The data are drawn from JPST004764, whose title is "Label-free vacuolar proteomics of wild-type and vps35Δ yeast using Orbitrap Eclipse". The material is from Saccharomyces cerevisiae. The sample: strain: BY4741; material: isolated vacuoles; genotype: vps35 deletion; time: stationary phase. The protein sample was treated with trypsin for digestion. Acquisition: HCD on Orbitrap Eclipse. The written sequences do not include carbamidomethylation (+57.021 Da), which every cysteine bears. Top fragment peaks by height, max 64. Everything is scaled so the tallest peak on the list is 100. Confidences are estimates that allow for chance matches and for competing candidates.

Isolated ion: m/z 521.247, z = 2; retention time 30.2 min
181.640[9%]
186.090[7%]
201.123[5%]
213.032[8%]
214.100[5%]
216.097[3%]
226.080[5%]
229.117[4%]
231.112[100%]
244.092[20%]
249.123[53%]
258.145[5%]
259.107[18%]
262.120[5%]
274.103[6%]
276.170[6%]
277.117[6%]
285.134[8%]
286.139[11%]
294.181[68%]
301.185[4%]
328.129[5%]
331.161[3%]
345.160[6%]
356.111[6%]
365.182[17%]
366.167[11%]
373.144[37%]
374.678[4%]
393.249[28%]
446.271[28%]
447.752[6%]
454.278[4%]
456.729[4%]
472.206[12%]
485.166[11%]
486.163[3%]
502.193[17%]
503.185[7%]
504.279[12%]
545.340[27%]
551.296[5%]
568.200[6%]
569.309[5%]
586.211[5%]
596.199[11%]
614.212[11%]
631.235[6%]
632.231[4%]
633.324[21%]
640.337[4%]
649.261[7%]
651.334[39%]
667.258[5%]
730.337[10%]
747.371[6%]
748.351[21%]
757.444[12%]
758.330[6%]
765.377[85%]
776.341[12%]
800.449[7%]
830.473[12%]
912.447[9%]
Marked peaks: y2 = 294.181, y3 = 393.249, y5 = 651.334, y6 = 765.377, y7 = 912.447, y7^2 = 456.729, b2 = 277.117, y2-H2O = 276.170, y4-H2O = 504.279, y5-H2O = 633.324, y6-H2O = 747.371, y6-NH3 = 748.351, y6-NH3^2 = 374.678, b2-H2O = 259.107, b4-H2O = 502.193, b5-H2O = 631.235, a2 = 249.123, internal EV-CO = 201.123, internal NE-CO = 216.097, internal NE-H2O = 226.080, internal EV = 229.117, internal NE = 244.092, internal FN = 262.120, internal NEEV = 472.206
Best hit: EFNEEVFK - firm
Chemical formula: C48H68N10O16
Theoretical neutral mass: 1040.4815 Da
Protein match: Protein translocation protein SEC63 (SEC63, P14906)
Observed mass: 1040.479 Da
Order not shown by the fragments: F7-K8